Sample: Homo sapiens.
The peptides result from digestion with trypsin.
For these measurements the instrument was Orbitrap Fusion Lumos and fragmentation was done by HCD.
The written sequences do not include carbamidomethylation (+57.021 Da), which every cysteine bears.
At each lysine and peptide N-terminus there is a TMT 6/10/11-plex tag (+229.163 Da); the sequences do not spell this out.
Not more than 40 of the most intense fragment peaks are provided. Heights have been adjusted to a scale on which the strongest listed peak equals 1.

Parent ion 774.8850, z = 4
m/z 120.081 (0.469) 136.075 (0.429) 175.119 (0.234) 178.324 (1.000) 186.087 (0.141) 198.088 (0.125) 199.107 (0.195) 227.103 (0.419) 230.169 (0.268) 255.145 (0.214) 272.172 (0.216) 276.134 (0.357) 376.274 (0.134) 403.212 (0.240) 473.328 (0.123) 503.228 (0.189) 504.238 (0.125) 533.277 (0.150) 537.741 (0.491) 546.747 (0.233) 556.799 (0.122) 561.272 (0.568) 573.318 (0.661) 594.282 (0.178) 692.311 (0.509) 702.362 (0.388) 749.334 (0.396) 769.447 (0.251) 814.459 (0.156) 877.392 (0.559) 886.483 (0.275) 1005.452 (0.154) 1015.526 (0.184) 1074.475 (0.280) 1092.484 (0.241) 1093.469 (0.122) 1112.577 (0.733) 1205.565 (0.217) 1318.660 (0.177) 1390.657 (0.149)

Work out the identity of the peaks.
- y10, 1112.577
- y5, 573.318
- b3, 561.272
- b6, 877.392
- b4, 692.311
- Imm-F, 120.081
- Imm-Y, 136.075
- int. PE, 227.103
- b5, 749.334
- y6, 702.362
- int. FQ, 276.134
- b8-18, 1074.475
- y8, 886.483
- cleaved tag, 230.169
- b8, 1092.484
- y3, 403.212
- y1, 175.119
- b9, 1205.565
- y2, 272.172
- y2-17, 255.145
- int. PE-28, 199.107
- y9, 1015.526
- b10, 1318.660
- b7, 1005.452
- a3, 533.277
- y12, 1390.657
- int. GQ, 186.087

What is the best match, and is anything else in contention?
1. DSEMGQQSLLFQIDYPEIAEGIMPR (99%)

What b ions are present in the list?
b3, b4, b5, b6, b7, b8, b9 and b10.

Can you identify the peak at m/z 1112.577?
The peak at m/z 1112.577 comes from y10, that is, the last 10 residues (PEIAEGIMPR), charge 1+.

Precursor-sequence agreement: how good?
A theoretical m/z of 774.8859 puts the error at -1.2 ppm.

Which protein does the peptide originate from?
Splicing factor 3A subunit 2 (SF3A2, Q15428), residues 124 to 148.